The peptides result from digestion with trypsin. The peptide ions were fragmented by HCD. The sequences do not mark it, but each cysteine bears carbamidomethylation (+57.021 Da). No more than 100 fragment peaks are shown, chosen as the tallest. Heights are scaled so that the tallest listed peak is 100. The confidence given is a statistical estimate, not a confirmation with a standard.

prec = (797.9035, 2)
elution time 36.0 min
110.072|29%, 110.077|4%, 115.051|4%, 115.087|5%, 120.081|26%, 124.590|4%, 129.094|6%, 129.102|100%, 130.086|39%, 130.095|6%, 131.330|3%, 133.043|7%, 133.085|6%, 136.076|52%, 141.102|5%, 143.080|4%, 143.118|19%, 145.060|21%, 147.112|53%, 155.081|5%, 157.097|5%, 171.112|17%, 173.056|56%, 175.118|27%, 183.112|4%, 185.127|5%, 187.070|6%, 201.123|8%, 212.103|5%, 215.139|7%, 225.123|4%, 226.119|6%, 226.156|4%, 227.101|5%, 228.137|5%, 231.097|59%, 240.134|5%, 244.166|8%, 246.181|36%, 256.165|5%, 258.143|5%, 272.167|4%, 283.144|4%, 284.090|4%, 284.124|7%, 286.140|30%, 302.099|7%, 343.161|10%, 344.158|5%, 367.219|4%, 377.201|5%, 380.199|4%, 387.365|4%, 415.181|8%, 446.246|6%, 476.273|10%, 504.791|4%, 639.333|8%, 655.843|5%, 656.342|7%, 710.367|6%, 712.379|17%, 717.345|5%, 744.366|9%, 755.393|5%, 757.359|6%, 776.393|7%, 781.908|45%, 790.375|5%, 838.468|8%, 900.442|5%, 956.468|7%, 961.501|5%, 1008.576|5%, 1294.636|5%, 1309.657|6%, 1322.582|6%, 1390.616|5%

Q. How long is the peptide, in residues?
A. Number of residues: 14.

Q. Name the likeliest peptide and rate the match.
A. (+43.01)-ELGEDGLKAYTEVK
Probability correct: 0.99

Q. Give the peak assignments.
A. y1 +K 147.112; y2 +V 246.181; y4 +TE 476.273; y5 +Y 639.333; y6 +A 710.367; y7 +K 838.468; y9 +GL 1008.576; y9++ 504.791; y12 +GED 1309.657; b1 +(+43.01)-E 173.056; b2 +L 286.140; b3 +G 343.161; b9 956.468; y1-H2O 129.102; y1-NH3 130.086; a1 145.060; a2 258.143; internal GED-H2O 284.090; internal GED 302.099; internal LGED 415.181; imm Y 136.076

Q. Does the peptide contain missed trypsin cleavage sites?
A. The missed-cleavage count is 1, with no cut after K8.